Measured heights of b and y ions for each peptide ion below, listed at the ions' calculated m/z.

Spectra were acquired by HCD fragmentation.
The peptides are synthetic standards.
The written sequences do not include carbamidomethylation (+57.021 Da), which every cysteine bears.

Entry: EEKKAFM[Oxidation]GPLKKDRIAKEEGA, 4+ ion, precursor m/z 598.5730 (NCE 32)
147.08	53 [y2]
259.09	16 [b2]
276.12	5 [y3]
437.24	37 [y8 2+]
485.62	32 [y13 3+]
494.76	11 [y9 2+]
504.62	26 [y14 3+]
553.63	16 [y15 3+]
558.80	26 [y10 2+]
586.32	11 [b5]
602.66	37 [y16 3+]
604.29	5 [y6]
620.35	21 [b16 3+]
622.85	37 [y11 2+]
626.34	74 [y17 3+]
663.04	16 [b17 3+]
669.03	100 [y18 3+]
679.39	37 [y12 2+]
706.06	16 [b18 3+]
711.73	68 [y19 3+]
727.92	47 [y13 2+]
749.07	16 [b19 3+]
756.43	95 [y14 2+]
768.08	11 [b20 3+]
829.95	26 [y15 2+]
939.00	11 [y17 2+]

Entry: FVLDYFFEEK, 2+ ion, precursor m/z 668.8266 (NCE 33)
147.11	13 [y1]
247.14	77 [b2]
276.16	14 [y2]
360.23	3 [b3]
405.20	15 [y3]
475.26	4 [b4]
552.27	28 [y4]
699.33	24 [y5]
862.40	39 [y6]
977.43	45 [y7]
1090.51	100 [y8]
1189.58	12 [y9]

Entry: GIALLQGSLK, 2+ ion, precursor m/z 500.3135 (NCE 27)
147.11	6 [y1]
171.11	63 [b2]
242.15	85 [b3]
260.20	3 [y2]
323.20	7 [y6 2+]
347.23	4 [y3]
355.23	25 [b4]
379.74	8 [y7 2+]
404.25	24 [y4]
415.26	15 [y8 2+]
468.32	6 [b5]
532.31	38 [y5]
596.38	1 [b6]
645.39	90 [y6]
758.48	46 [y7]
829.51	100 [y8]

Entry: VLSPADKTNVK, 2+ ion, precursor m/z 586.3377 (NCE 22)
147.11	4 [y1]
213.16	23 [b2]
246.18	1 [y2]
300.19	17 [b3]
436.75	44 [y8 2+]
461.27	1 [y4]
480.26	100 [y9 2+]
536.80	13 [y10 2+]
583.31	4 [b6]
589.37	6 [y5]
704.39	2 [y6]
775.43	1 [y7]
872.48	20 [y8]
959.52	21 [y9]
1025.56	3 [b10]

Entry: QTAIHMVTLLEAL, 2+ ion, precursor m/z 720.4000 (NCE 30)
132.10	80 [y1]
203.14	100 [y2]
230.11	13 [b2]
332.18	17 [y3]
441.73	42 [b8 2+]
445.27	9 [y4]
498.27	70 [b9 2+]
551.29	11 [b5]
554.81	38 [b10 2+]
570.33	6 [y10 2+]
619.33	25 [b11 2+]
682.33	21 [b6]
781.40	48 [b7]
882.45	55 [b8]
995.53	97 [b9]
1108.62	62 [b10]
1237.66	36 [b11]
1308.70	9 [b12]

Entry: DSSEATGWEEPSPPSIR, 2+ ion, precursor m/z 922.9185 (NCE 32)
175.12	9 [y1]
203.07	4 [b2]
288.20	3 [y2]
290.10	2 [b3]
375.24	2 [y3]
419.14	5 [b4]
472.29	6 [y4]
490.18	5 [b5]
569.34	35 [y5]
591.23	4 [b6]
648.25	3 [b7]
656.37	5 [y6]
753.43	100 [y7]
834.33	4 [b8]
882.47	36 [y8]
963.37	2 [b9]
1011.51	49 [y9]
1092.41	2 [b10]
1197.59	20 [y10]
1254.61	47 [y11]
1355.66	29 [y12]
1426.70	11 [y13]
1555.74	1 [y14]

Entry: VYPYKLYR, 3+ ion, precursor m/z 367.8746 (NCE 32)
175.12	23 [y1]
290.18	7 [y4 2+]
338.18	17 [y2]
371.72	8 [y5 2+]
420.24	29 [y6 2+]
451.27	46 [y3]
579.36	94 [y4]
742.42	100 [y5]
839.48	11 [y6]